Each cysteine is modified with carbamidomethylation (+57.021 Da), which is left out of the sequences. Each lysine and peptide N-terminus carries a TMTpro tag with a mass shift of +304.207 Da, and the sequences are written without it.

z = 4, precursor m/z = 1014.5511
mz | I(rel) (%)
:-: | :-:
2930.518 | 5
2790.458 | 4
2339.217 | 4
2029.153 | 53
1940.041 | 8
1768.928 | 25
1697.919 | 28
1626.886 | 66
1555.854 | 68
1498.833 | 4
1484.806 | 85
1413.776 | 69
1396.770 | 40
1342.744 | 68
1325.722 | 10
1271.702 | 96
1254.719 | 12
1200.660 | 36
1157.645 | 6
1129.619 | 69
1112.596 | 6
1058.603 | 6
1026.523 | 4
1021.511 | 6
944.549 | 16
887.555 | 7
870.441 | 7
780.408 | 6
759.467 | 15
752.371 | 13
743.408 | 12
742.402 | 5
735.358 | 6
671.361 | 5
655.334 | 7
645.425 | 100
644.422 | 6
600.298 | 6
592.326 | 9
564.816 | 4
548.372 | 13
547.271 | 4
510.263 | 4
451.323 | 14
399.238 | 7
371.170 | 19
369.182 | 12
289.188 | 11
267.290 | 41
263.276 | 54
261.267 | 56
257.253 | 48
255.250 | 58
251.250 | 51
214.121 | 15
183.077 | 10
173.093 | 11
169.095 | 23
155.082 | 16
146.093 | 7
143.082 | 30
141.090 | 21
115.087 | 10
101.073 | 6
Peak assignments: [(451.323, "y1 +K"), (548.372, "y2 +P"), (645.425, "y3 +P"), (759.467, "y4 +N"), (1157.645, "y8"), (1396.770, "y11 +PAA"), (944.549, "b6"), (1058.603, "b7 +N"), (1129.619, "b8 +A"), (1200.660, "b9 +A"), (1271.702, "b10 +A"), (1342.744, "b11 +A"), (1413.776, "b12 +A"), (1484.806, "b13 +A"), (1555.854, "b14 +A"), (1626.886, "b15 +A"), (1697.919, "b16 +A"), (1768.928, "b17 +A"), (1112.596, "b8-NH3"), (1325.722, "b11-NH3"), (115.087, "internal AA-CO"), (143.082, "internal AA"), (155.082, "internal AT-H2O"), (169.095, "internal PA"), (173.093, "internal AT"), (371.170, "internal QQN"), (510.263, "internal PAAAAQ")]
Peptide call: LAQQQANAAAAAAAAAAATATTTAATTPAAAAQQNPPK
Conf.: very likely
Mods: only the fixed ones | Mass error: +1.5 ppm | Explained intensity: 62% | Backbone bonds with an ion: 18 of 37 | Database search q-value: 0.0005 | Protein match: F-box-like/WD repeat-containing protein TBL1X isoform X1 (LOC100755304, A0A8C2M972) | Species: Cricetulus griseus

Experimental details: The sample comes from Cricetulus griseus. Experimental condition: run type: fraction series; strain: CHO-K1 GS; material: cells; extract: tryptic peptides, high pH reversed-phase fraction; fraction: fraction 4. Protease: trypsin. MS instrument: timsTOF Pro.